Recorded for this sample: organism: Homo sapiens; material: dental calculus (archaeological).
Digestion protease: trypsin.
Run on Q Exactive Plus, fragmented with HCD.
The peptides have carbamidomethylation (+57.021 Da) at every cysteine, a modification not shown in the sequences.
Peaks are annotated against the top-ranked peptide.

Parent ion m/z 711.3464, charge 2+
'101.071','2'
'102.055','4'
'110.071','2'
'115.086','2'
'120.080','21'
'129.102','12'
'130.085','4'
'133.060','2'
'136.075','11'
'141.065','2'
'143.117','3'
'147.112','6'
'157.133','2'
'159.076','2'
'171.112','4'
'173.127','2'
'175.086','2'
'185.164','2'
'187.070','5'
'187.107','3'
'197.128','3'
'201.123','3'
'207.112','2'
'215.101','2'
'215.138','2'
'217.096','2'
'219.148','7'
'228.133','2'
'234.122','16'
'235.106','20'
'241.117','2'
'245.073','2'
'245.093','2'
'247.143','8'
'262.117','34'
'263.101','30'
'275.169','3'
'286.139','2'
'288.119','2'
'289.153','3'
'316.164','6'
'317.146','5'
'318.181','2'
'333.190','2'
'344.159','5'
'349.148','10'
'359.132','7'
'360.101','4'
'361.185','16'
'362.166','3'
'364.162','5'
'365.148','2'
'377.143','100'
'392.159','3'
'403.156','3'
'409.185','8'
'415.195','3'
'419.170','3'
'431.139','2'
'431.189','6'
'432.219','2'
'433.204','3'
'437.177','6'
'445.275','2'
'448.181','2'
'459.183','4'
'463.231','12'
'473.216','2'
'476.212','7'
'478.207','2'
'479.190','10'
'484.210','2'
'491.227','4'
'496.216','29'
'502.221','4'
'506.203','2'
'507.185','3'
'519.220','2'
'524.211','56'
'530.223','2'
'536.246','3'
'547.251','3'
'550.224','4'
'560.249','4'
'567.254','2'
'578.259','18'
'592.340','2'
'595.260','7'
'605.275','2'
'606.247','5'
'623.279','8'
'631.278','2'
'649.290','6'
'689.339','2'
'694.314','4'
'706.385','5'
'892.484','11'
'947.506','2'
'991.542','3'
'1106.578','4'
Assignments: 147.112 = y1+ | 275.169 = y3+ | 445.275 = y5+ | 592.340 = y6+ | 706.385 = y7+ | 892.484 = y9+ | 991.542 = y10+ | 1106.578 = y11+ | 187.070 = b2+ | 431.139 = b4+ | 129.102 = y1-H2O+ | 130.085 = y1-NH3+ | 201.123 = y2-NH3+ | 159.076 = a2+ | 288.119 = a3+ | 102.055 = imm E | 120.080 = imm F
Hits:
1. AN[Deamidated]EDVSVNFGLGAK, probable
Elemental formula: C61H96N16O23 | Error: -3.6 ppm | Explained intensity: 13% | Cleavages seen: 9 of 13 | Measured neutral mass: 1420.678 Da | Order not fixed by the main ion series: A1-N2, S6-V7, G10-L11, G12-A13